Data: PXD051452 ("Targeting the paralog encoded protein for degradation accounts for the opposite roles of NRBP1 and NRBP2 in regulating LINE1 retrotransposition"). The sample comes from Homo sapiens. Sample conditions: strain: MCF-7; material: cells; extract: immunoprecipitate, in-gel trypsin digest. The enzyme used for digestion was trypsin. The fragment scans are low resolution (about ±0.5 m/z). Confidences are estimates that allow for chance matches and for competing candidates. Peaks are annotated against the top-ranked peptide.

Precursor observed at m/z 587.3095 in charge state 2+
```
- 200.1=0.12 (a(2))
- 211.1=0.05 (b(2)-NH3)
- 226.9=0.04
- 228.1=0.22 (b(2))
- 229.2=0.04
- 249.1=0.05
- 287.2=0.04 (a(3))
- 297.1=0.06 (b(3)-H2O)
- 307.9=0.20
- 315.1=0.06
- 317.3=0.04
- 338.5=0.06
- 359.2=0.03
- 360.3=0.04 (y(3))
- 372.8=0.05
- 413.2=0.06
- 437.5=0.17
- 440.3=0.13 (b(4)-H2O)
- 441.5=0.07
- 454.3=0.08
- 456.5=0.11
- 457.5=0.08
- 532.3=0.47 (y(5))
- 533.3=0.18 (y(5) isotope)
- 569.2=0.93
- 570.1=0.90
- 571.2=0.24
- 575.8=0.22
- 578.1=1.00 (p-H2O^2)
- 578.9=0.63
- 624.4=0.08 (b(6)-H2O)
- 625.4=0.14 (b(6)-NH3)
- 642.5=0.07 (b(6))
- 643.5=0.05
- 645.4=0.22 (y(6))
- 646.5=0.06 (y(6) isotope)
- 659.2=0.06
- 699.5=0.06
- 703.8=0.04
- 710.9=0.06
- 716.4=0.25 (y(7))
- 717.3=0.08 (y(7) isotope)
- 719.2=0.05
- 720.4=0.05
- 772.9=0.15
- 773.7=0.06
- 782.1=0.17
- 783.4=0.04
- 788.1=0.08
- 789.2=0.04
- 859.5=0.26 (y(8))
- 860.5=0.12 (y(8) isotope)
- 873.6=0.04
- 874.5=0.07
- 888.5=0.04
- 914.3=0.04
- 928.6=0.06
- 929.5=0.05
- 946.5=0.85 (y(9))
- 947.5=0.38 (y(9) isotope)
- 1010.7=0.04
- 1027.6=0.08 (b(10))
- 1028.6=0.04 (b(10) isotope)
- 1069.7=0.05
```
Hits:
#1 NLSE[Methyl]ALGDNVK: 90%
Modifications: methylation on E4
Mass error: +0.6 ppm
Bonds covered: 7 of 10
Organism: Homo sapiens
Residues whose order the peaks leave open: N1-L2, G7-D8, N9-V10